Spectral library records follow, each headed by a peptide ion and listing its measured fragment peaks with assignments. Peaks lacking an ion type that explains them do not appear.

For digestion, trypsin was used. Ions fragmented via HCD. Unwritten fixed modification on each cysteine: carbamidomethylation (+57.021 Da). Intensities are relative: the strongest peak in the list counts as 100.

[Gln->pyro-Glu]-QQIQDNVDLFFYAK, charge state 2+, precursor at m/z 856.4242
201.124   30% "y2-NH3" / 212.103   39% "a2" / 218.150   77% "y2" / 230.078   78% "DN internal" / 240.098   99% "b2" / 325.188   66% "a3" / 353.180   48% "b3" / 381.214   80% "y3" / 528.279   58% "y4" / 809.384   42% "b7" /
903.456   100% "y7" / 1116.579   37% "y9" / 1231.594   57% "y10"
Confidence in the match: secure

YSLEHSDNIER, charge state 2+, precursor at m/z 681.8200
175.119   36% "y1" / 223.107   19% "a2" / 233.092   17% "b2-H2O" / 251.102   30% "b2" / 346.177   25% "b3-H2O" / 435.706   53% "y7²⁺" / 491.226   14% "y8-H2O²⁺" / 500.228   16% "y8²⁺" / 531.285   31% "y4" / 556.770   15% "y9²⁺" /
591.283   14% "y10-H2O²⁺" / 600.290   34% "y10²⁺" / 646.318   21% "y5" / 672.814   17% "precursor-H2O²⁺" / 673.305   14% "precursor-NH3²⁺" / 733.349   100% "y6" / 870.402   88% "y7" / 981.439   14% "y8-H2O" / 999.457   40% "y8" / 1112.536   18% "y9"
Confidence in the match: secure

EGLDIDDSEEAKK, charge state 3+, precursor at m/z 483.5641
169.061   21% "b2-H2O" / 275.209   23% "y2" / 282.146   18% "b3-H2O" / 346.187   10% "y6²⁺" / 346.246   14% "y3" / 397.174   31% "b4-H2O" / 403.697   15% "y7²⁺" / 461.215   41% "y8²⁺" / 475.287   19% "y4" / 517.748   21% "y9²⁺" /
575.270   27% "y10²⁺" / 587.300   30% "y5-NH3" / 691.367   33% "y6" / 758.328   11% "b7" / 806.396   36% "y7" / 903.427   18% "y8-H2O" / 921.414   100% "y8"
Confidence in the match: secure

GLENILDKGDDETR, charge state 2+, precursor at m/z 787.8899
171.114   21% "b2" / 175.120   17% "y1" / 200.140   13% "NI-CO internal" / 226.083   12% "EN-H2O internal" / 228.134   11% "NI internal" / 244.094   27% "EN internal" / 276.167   32% "y2" / 300.156   11% "b3" / 357.180   6% "LEN internal" / 387.193   4% "y3-H2O" /
397.175   6% "b4-NH3" / 405.213   13% "y3" / 414.198   27% "b4" / 499.288   15% "a5" / 510.259   10% "b5-NH3" / 520.238   21% "y4" / 524.749   5% "y9²⁺" / 527.283   14% "b5" / 581.290   6% "y10²⁺" / 638.306   20% "y11²⁺" /
692.285   42% "y6" / 693.836   5% "y12-H2O²⁺" / 702.838   14% "y12²⁺" / 779.381   12% "precursor-NH3²⁺" / 820.382   58% "y7" / 918.375   5% "y8-NH3" / 935.405   61% "y8" / 1048.491   100% "y9" / 1161.578   18% "y10" / 1275.617   16% "y11"
Confidence in the match: secure